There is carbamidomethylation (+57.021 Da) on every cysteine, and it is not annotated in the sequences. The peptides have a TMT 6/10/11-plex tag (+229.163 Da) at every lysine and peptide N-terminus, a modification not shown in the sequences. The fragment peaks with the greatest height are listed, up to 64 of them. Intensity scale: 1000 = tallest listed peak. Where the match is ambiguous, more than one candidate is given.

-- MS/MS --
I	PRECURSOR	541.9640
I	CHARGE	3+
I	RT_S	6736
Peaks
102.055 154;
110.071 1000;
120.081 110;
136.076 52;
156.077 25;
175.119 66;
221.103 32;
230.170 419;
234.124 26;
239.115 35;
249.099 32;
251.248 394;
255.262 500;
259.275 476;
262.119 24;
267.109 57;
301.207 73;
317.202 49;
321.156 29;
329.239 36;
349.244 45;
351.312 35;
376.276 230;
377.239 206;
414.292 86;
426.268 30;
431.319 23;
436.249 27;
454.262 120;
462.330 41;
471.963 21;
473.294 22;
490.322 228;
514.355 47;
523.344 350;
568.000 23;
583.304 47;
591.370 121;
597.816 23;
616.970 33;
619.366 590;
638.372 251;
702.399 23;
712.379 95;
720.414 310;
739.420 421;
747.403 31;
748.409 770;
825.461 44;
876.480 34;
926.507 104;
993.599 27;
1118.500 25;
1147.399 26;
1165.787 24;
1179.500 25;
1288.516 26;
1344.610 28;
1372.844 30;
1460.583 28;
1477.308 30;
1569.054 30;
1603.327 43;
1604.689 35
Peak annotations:
ion	m/z
y1+ +K	376.276
y2+ +F	523.344
y3+ +D	638.372
y4+ +T	739.420
y5+ +H	876.480
b1+ +F	377.239
b2+ +L	490.322
b3+ +E	619.366
b4+ +E	748.409
a1+	349.244
a2+	462.330
a3+	591.370
a4+	720.414
internal-HT-H2O	221.103
internal-HT	239.115
internal-EH-H2O	249.099
internal-EH	267.109
immonium E	102.055
immonium H	110.071
immonium F	120.081
whole tag	230.170
Matches:
- FLEEHTDFK (99%)
Mods: only the fixed ones
Molecular formula: C70[13C]8H116N14[15N]2O21
Error: -0.5 ppm
Cleavages seen: 8 of 8
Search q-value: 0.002
Stretches of unproven order: none

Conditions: Source organism: Mytilus galloprovincialis. Sample conditions: run type: fraction series; material: gills; mixed conditions: control, solvent control (acetone) and TDCPP 10 µg/L at 7 and 28 days; extract: high pH reversed-phase peptide fraction; fraction: fraction 4. Proteins were cut into peptides with trypsin. Instrument | LTQ Orbitrap Elite.